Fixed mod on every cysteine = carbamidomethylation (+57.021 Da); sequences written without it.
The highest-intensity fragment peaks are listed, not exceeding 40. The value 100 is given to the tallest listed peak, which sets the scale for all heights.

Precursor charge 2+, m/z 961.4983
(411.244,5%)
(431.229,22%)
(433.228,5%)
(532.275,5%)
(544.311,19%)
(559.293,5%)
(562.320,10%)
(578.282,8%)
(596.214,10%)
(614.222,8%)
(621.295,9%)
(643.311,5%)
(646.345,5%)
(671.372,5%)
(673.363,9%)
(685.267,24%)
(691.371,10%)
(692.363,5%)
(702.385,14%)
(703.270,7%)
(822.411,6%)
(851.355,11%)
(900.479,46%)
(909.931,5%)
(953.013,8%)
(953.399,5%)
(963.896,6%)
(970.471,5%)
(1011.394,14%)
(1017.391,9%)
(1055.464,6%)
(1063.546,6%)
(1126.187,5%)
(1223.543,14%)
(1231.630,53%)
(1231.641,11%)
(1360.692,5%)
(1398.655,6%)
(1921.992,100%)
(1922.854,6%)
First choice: SITFLEPAYPTPGHVHR
Confidence in the match: strong
Next best: none found
Monoisotopic mass: 1920.9846 Da
Bond coverage: 6 of 16
Protein: Laminin subunit alpha-5 (LAMA5, O15230)
Organism: Homo sapiens
Observed mass: 1920.982 Da
Specificity: one end was not made by the enzyme
Fragment assignments: parent (1921.992), y11 (1231.630), y8 (900.479), b4-H2O (431.229), b5-H2O (544.311), y6 (702.385), b5 (562.320), b6 (691.371), b6-H2O (673.363), y9 (1063.546), y12 (1360.692), y3 (411.244), y9++ (532.275)

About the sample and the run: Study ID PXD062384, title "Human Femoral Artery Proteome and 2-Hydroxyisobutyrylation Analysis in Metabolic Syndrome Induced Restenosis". Derived from Homo sapiens. The digesting enzyme was trypsin. Instrument: timsTOF Pro. Charge deconvolution was applied to those fragments whose charge was readable.